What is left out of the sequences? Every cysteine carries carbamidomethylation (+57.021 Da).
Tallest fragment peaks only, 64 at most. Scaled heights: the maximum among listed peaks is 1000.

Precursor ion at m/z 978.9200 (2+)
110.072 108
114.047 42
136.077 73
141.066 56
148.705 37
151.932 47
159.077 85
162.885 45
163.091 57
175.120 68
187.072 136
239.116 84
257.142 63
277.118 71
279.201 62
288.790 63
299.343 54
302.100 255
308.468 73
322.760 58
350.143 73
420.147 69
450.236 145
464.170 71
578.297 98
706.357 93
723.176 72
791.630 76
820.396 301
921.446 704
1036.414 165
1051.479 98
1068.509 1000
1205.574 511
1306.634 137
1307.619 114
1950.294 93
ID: GEDADYTHFTNQQSSTR
Conf.: confident
Mods: none; Theoretical neutral mass: 1955.8246 Da; Share of listed intensity explained: 76%; Bond coverage: 11 of 16; Source protein: Coiled-coil domain-containing protein 50 (CCDC50, Q8IVM0); Location: 274-290; Species: Homo sapiens; Observed mass: 1955.825 Da; Order not shown by the fragments: G1-E2, A4-Y6, S14-T16
Fragment ions: 1068.509 y9 | 921.446 y8 | 1205.574 y10 | 820.396 y7 | 302.100 b3 | 1036.414 b9 | 450.236 y4 | 1306.634 y11 | 187.072 b2 | 110.072 H immonium | 578.297 y5 | 1051.479 y9-NH3 | 706.357 y6 | 159.077 a2 | 239.116 internal-TH | 136.077 Y immonium | 175.120 y1

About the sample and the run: Taxon: Homo sapiens. Fragmentation | HCD.